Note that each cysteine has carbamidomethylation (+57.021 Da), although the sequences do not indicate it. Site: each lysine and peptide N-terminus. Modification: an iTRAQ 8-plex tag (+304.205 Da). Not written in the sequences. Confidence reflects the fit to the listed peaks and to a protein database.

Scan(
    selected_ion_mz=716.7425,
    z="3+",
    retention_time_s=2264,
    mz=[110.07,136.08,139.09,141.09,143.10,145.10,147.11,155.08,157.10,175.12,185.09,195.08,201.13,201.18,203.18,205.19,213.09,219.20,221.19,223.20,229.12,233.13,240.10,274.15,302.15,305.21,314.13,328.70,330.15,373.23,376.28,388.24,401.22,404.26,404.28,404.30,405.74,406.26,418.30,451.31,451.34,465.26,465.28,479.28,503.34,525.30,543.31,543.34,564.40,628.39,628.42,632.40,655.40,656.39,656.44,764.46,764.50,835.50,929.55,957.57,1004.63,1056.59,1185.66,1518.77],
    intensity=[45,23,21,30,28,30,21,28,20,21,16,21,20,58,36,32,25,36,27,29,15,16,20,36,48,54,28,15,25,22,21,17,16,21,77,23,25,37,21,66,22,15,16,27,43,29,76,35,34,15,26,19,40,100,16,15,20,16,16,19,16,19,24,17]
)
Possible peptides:
1. THLPGFVEQAEALK	99%
PTMs: only the fixed ones | Formula: C84[13C]14H158N24[15N]2O27 | Precursor mass error: -6.7 ppm | From protein: Peroxiredoxin-5 (A0ABI7YRC6) | Protein positions: 49-62 | Species: Felis catus | Observed mass: 2147.206 Da | Order not shown by the fragments: P4-G5, A10-A12
Fragment annotation:
y1+: 451.31
y2+: 564.40
y5+: 835.50
b1+: 406.26
b2+: 543.31
b3+: 656.39
b3++: 328.70
b5++: 405.74
b6++: 479.28
b7+: 1056.59
b8+: 1185.66
b2-H2O+: 525.30
a3+: 628.42
int. PGF: 302.15
int. PGFV: 401.22
imm(H): 110.07

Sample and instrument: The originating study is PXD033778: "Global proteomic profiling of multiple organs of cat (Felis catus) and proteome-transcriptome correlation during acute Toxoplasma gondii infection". Organism of origin: Felis catus. The digestion used trypsin. Spectra from TripleTOF 5600.